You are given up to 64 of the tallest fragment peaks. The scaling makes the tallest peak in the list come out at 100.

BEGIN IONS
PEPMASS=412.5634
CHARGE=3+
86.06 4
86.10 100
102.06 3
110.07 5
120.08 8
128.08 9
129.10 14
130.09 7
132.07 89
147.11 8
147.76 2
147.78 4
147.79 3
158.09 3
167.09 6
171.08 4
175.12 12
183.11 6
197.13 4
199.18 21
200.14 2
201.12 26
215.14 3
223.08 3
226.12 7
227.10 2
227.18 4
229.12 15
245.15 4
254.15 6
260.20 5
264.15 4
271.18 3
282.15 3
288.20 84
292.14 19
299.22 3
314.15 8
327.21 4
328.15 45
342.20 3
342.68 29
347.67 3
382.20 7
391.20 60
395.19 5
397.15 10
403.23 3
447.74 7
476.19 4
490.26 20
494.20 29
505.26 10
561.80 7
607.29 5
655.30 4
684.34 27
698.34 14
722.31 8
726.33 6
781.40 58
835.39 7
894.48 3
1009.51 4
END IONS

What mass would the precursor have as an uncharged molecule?
With 1.00728 as the proton mass, (m/z − 1.00728) × 3 = 1234.668 Da.

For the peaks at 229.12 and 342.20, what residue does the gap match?
The interval measures 113.08 and matches leucine or isoleucine (L/I), residue mass 113.08.

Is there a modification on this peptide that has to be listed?
Yes, it is modified: phosphorylation on T7.

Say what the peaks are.
86.10 imm L/I; 158.09 y(1)-NH3; 175.12 y(1); 199.18 int LI-CO; 201.12 a(2); 227.18 int LI; 229.12 b(2); 271.18 y(2)-NH3; 288.20 y(2); 342.20 b(3); 382.20 y(7)-H2O++; 391.20 y(7)++; 447.74 y(8)++; 781.40 y(7); 835.39 b(8); 894.48 y(8)

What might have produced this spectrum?
- DLIIAGT[Phospho]AILR (confident)

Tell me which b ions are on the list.
b2, b3 and b8.